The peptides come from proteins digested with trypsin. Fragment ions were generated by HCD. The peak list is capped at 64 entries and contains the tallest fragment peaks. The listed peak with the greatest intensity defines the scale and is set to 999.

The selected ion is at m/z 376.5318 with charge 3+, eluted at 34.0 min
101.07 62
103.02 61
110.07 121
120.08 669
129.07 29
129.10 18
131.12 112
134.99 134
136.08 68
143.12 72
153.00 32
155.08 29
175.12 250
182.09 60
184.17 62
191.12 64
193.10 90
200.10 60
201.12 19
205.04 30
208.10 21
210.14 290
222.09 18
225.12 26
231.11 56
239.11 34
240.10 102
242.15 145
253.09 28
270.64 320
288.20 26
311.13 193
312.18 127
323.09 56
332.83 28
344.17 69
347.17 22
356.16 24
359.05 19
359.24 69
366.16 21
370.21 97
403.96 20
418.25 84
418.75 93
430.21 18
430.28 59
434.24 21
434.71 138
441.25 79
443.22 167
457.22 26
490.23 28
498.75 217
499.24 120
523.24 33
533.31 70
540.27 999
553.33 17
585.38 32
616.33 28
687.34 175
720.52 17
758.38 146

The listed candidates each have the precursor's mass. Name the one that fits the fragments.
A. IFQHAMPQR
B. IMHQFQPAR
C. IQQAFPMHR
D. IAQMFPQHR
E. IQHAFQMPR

C
Ion types: b and y; matched: 1 for A, 1 for B, 11 for C, 2 for D and 2 for E.

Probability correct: 99%
Fragment matches: 175.12 (y(1)), 312.18 (y(2)), 443.22 (y(3)), 540.27 (y(4)), 270.64 (y(4)++), 687.34 (y(5)), 344.17 (y(5)++), 758.38 (y(6)), 242.15 (b(2)), 370.21 (b(3)), 441.25 (b(4)), 499.24 (y(8)-NH3++), 225.12 (b(2)-NH3), 200.10 (int. QA), 347.17 (int. QAF), 366.16 (int. PMH), 101.07 (immonium Q), 110.07 (immonium H), 120.08 (immonium F)